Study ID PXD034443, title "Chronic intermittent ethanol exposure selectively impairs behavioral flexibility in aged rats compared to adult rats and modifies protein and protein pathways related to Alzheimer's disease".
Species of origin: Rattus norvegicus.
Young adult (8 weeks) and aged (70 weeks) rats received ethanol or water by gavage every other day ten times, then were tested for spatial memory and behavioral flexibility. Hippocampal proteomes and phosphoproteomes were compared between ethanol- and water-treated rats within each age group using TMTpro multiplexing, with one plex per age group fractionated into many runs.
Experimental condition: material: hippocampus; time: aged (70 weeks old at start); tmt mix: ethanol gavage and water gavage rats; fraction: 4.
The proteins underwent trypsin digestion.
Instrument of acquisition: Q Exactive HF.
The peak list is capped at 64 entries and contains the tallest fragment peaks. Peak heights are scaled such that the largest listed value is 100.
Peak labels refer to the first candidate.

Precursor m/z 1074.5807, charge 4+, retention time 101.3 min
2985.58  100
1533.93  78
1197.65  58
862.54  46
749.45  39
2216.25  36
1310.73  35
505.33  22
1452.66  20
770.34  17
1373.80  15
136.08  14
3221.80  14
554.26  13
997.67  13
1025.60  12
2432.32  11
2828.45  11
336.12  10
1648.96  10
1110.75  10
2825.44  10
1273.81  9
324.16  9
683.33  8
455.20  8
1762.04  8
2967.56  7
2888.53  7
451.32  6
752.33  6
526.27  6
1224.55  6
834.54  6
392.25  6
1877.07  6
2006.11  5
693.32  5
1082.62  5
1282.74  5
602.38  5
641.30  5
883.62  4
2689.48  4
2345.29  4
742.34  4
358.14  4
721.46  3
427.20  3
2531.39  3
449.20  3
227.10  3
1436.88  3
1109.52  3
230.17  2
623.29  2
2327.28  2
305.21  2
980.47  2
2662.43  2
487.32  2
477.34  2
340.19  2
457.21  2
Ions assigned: y(1) +K[TMTpro] (451.32) | y(2) +K[TMTpro] (883.62) | y(3) +N (997.67) | y(4) +I (1110.75) | y(5) +Y (1273.81) | y(6) +Y (1436.88) | y(7) +P (1533.93) | y(8) +D (1648.96) | y(9) +L (1762.04) | y(10) +D (1877.07) | y(11) +E (2006.11) | y(13) +PL (2216.25) | y(14) +E (2345.29) | y(15) +S (2432.32) | y(16) +V (2531.39) | y(17) +M (2662.43) | y(19) +PE (2888.53) | y(20) +P (2985.58) | b(1) +[TMTpro]-S (392.25) | b(2) +L (505.33) | b(3) +P (602.38) | b(4) +F (749.45) | b(5) +I (862.54) | b(6) +Y (1025.60) | b(7) +G (1082.62) | b(8) +D (1197.65) | b(9) +I (1310.73) | y(14)-H2O (2327.28) | y(20)-H2O (2967.56) | b(2)-H2O (487.32) | a(2) (477.34) | a(4) (721.46) | a(5) (834.54) | a(9) (1282.74) | internal-PE (227.10) | internal-PPE (324.16) | internal-YGD (336.12) | internal-EPL (340.19) | internal-PEM (358.14) | internal-IYGD (449.20) | internal-PPEM (455.20) | internal-PEMV (457.21) | internal-YYIN (554.26) | internal-PPEMVS (641.30) | internal-PLEDLD (683.33) | internal-PFIYGD (693.32) | immonium Y (136.08) | whole tag (305.21)
Match: [TMTpro]-SLPFIYGDIPPEMVSEPLEDLDPYYINK[TMTpro]K[TMTpro]
Confidence: 99%
Close rivals: -
Elemental formula: C182[13C]21H311N35[15N]6O57S | Calculated mass: 4294.2945 Da | Error: -0.2 ppm | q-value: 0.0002 | Residues whose order the peaks leave open: P11-E12, P17-L18